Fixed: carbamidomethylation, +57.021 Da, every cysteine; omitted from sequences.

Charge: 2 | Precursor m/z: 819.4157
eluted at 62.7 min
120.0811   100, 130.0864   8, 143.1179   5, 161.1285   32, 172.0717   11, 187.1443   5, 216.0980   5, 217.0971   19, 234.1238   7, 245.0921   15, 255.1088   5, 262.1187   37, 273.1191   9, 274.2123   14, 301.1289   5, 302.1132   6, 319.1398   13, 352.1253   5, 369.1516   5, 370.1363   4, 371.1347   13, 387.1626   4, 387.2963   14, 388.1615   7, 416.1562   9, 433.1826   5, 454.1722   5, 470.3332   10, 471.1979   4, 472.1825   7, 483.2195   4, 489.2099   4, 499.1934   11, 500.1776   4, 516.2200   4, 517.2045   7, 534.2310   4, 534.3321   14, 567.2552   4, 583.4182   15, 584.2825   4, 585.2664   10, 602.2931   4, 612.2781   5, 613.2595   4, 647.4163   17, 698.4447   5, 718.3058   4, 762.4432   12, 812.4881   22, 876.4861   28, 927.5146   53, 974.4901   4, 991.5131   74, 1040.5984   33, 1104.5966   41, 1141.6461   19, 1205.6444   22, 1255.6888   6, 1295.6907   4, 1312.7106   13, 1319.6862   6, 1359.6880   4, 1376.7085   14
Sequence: not identified
Neutral mass: 1636.817 Da

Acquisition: Species sampled: Mus musculus. Recorded for this sample: material: brain hemisphere dissociated cells; genotype: wild type (R6/2 littermate); treatment: not cross-linked; extract: oligo(dT) pull-down of RNA-bound peptides; method: Q Exactive HF, C18 nanoLC, DDA. Protein cleavage by trypsin. Fragmentation: HCD.